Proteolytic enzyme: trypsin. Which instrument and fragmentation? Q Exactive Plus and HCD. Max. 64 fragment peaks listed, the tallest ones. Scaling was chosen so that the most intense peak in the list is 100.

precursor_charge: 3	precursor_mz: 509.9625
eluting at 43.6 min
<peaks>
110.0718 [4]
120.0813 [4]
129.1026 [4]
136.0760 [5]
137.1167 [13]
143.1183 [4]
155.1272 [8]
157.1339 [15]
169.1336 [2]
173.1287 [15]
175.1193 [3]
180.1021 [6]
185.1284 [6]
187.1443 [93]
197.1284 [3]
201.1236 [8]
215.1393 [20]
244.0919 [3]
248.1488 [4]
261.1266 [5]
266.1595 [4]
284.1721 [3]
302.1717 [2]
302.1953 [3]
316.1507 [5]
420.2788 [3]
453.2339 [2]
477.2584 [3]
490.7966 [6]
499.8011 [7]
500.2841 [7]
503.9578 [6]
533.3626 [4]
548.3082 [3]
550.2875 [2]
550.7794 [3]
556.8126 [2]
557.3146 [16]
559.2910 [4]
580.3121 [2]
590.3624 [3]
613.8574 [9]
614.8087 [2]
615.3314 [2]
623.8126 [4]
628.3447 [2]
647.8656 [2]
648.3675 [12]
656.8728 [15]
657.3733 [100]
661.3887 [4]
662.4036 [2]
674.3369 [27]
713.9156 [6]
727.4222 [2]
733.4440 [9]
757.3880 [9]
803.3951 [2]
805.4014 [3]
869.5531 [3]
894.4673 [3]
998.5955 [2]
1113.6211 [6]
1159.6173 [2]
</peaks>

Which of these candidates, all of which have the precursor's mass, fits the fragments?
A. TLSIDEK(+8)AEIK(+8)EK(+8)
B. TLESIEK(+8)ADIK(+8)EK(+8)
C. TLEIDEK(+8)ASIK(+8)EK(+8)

A, sequence TLSIDEK(+8)AEIK(+8)EK(+8). For the b and y ions, the match counts are 16 for A, 7 for B and 7 for C.

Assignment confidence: confident
Marked peaks:
155.1272	y1
284.1721	y2
420.2788	y3
533.3626	y4
662.4036	y5
733.4440	y6
869.5531	y7
998.5955	y8
499.8011	y8 2+
1113.6211	y9
557.3146	y9 2+
613.8574	y10 2+
657.3733	y11 2+
713.9156	y12 2+
215.1393	b2
302.1717	b3
137.1167	y1-H2O
266.1595	y2-H2O
490.7966	y8-H2O 2+
548.3082	y9-H2O 2+
648.3675	y11-H2O 2+
197.1284	b2-H2O
187.1443	a2
503.9578	precursor-H2O 3+
173.1287	internal-LS-CO
201.1236	internal-LS
316.1507	internal-SID